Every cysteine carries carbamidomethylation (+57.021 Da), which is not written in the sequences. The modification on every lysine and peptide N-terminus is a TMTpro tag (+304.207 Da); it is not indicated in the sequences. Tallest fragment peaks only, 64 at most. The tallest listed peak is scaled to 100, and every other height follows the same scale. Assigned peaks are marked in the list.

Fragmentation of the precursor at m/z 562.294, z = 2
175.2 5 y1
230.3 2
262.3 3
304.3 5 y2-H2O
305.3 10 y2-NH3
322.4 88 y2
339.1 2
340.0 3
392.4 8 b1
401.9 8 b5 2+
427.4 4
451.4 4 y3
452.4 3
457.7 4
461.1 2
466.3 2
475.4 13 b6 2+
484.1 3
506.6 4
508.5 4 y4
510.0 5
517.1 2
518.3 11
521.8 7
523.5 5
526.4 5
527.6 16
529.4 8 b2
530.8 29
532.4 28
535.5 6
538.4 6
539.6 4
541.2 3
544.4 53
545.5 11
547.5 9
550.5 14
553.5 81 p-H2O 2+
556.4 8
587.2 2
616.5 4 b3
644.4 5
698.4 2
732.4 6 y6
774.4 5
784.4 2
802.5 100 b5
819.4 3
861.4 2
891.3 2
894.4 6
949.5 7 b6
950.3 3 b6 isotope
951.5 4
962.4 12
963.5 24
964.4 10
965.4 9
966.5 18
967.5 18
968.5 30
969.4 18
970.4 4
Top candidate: SHSGEFR (90%)
Formula: C42[13C]7H75N13[15N]2O15; From protein: E3 ubiquitin-protein ligase ZNF598 (ZNF598, Q86UK7); Position in protein: 780-786; Species: Homo sapiens

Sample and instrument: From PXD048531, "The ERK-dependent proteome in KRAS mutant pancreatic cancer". The sample comes from Homo sapiens. The digest was prepared with trypsin. Setup: Orbitrap Fusion Lumos, CID. The fragment scans are low resolution (about ±0.5 m/z).